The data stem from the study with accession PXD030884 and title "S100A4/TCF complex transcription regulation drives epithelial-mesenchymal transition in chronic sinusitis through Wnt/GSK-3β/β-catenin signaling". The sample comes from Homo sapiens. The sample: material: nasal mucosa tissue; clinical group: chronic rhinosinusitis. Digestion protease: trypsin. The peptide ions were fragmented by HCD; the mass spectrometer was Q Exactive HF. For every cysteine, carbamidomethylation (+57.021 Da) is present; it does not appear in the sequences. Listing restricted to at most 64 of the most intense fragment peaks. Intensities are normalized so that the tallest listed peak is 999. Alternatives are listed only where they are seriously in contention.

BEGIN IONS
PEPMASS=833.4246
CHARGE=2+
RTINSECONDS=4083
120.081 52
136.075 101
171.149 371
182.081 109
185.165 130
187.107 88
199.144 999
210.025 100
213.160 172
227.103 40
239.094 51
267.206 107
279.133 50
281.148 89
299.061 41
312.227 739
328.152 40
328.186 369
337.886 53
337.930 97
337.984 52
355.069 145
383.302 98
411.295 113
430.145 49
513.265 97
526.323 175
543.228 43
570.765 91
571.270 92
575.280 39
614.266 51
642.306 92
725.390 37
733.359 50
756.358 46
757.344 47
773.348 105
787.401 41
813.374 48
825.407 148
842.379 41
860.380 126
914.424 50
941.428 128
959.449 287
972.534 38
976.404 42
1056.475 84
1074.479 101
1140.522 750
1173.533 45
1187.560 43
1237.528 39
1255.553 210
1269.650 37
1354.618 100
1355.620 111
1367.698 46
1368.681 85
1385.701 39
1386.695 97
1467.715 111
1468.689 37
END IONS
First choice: VVIVDPETGKEMSVY (prob. 99%)
Modifications: none
Calculated mass: 1664.8331 Da
Share of listed intensity explained: 68%
Backbone bonds with an ion: 9 of 14
Source protein: Plectin (PLEC, Q15149)
Position in protein: 4278-4292
Termini: one end was not made by the enzyme
Ion assignments:
- b_2, 199.144
- y_10, 1140.522
- b_3, 312.227
- a_2, 171.149
- internal-IVD, 328.186
- y_11, 1255.553
- b_5, 526.323
- internal-VI, 213.160
- internal-VI-CO, 185.165
- b_4, 411.295
- y_12 13C, 1355.620
- y_1, 182.081
- immonium Y, 136.075
- y_12, 1354.618
- a_4, 383.302
- internal-PETGK, 513.265
- internal-PETGKE, 642.306
- y_10++ 13C, 571.270
- y_10++, 570.765
- y_2, 281.148
- internal-SV, 187.107
- b_13-NH3, 1368.681
- y_8, 914.424
- y_7, 813.374
- y_6, 756.358
- internal-PET, 328.152
- internal-PE, 227.103
- y_11-H2O, 1237.528
- b_13, 1385.701